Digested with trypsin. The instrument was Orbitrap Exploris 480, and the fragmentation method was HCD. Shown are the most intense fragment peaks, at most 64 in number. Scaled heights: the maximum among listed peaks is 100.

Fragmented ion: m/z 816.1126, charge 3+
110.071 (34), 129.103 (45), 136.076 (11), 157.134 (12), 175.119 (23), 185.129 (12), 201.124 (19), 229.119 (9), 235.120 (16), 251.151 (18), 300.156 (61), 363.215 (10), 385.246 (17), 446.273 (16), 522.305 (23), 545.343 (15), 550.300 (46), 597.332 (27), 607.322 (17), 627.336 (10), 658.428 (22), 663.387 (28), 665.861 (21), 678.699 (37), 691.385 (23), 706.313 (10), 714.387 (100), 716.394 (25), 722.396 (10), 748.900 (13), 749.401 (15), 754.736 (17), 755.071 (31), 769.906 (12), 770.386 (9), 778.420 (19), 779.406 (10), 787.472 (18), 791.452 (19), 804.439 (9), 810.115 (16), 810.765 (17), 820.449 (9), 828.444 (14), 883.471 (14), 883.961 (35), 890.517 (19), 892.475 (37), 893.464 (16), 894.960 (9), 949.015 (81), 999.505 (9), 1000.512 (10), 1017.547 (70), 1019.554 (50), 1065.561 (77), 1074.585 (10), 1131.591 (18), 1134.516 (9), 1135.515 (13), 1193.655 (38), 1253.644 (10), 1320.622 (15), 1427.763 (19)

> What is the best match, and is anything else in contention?
LADIHLQVEPHKDYELVSALR 0.99

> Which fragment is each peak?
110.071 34 imm H
129.103 45 ?
136.076 11 imm Y
157.134 12 a2+
175.119 23 y1+
185.129 12 b2+
201.124 19 internal DI-CO
229.119 9 internal DI
235.120 16 internal PH
251.151 18 internal IH
300.156 61 b3+
363.215 10 internal PHK
385.246 17 ?
446.273 16 y4+
522.305 23 a5+
545.343 15 y5+
550.300 46 b5+
597.332 27 y10++
607.322 17 ?
627.336 10 b11++
658.428 22 y6+
663.387 28 b6+
665.861 21 y11++
678.699 37 ?
691.385 23 b12++
706.313 10 ?
714.387 100 y12++
716.394 25 y18+++
722.396 10 ?
748.900 13 b13++
749.401 15 b13++ iso1
754.736 17 y19+++
755.071 31 y19+++ iso1
769.906 12 y13-H2O++
770.386 9 ?
778.420 19 y20+++
779.406 10 ?
787.472 18 y7+
791.452 19 ?
804.439 9 ?
810.115 16 ?
810.765 17 ?
820.449 9 ?
828.444 14 y14++
883.471 14 y15-H2O++
883.961 35 y15-NH3++
890.517 19 b8+
892.475 37 y15++
893.464 16 ?
894.960 9 b15++
949.015 81 y16++
999.505 9 ?
1000.512 10 ?
1017.547 70 y17++
1019.554 50 b9+
1065.561 77 y9+
1074.585 10 ?
1131.591 18 y19++
1134.516 9 ?
1135.515 13 ?
1193.655 38 y10+
1253.644 10 ?
1320.622 15 ?
1427.763 19 y12+